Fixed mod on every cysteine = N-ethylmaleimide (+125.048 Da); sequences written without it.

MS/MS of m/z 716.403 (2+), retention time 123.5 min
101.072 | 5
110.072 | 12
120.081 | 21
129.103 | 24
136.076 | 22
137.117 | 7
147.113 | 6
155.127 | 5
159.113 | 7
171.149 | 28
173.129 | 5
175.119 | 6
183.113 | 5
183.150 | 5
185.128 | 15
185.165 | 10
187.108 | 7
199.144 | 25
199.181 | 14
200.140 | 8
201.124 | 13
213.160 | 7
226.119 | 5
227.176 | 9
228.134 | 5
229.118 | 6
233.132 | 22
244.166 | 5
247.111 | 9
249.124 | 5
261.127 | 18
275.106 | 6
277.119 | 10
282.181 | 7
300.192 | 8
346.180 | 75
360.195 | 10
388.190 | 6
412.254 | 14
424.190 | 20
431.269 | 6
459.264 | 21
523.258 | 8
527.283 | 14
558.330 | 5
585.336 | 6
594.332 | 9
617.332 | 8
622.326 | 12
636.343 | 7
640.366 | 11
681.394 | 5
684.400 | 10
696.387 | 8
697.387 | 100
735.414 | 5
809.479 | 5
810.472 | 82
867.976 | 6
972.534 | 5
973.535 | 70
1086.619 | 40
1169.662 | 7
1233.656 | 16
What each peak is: 136.076 immonium Y; 171.149 a2; 185.128 y1; 199.144 b2; 200.140 int. NI-CO; 201.124 int. LD-CO; 228.134 int. NI; 229.118 int. LD; 233.132 int. M(ox)L-CO; 247.111 int. VM(ox); 261.127 int. M(ox)L; 282.181 b3-CH4SO; 346.180 b3; 360.195 int. VM(ox)L; 412.254 y3; 424.190 int. M(ox)LY; 431.269 a4; 459.264 b4; 523.258 int. VM(ox)LY; 527.283 y4; 558.330 b5-CH4SO; 585.336 y10-CH4SO^2; 594.332 a5; 617.332 y10^2; 622.326 b5; 640.366 y5; 684.400 prec-CH4SO^2; 697.387 y6; 735.414 b6; 810.472 y7; 973.535 y8; 1086.619 y9; 1169.662 y10-CH4SO; 1233.656 y10
Potential peptides:
  VVM(ox)LYLGLDNIR(+10), 99%
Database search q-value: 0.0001 | From protein: Aspartate--tRNA ligase, cytoplasmic (AspRS, Q9XYM1) | Protein positions: 506-517 | Taxon: Drosophila melanogaster | Neutral mass: 1430.791 Da | Residues whose order the peaks leave open: N10-I11

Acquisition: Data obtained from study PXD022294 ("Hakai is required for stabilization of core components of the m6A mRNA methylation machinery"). The sample material stems from Drosophila melanogaster. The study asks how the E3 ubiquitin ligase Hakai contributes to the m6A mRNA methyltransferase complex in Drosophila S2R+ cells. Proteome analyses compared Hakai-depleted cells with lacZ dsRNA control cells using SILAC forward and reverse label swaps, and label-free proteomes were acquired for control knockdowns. Conditions of this sample: strain: S2R+; material: cells; silac mix: Hakai knockdown (heavy) vs lacZ control knockdown (light), forward. Peptides were generated by digestion with trypsin. How were the spectra acquired? On Q Exactive Plus, using HCD.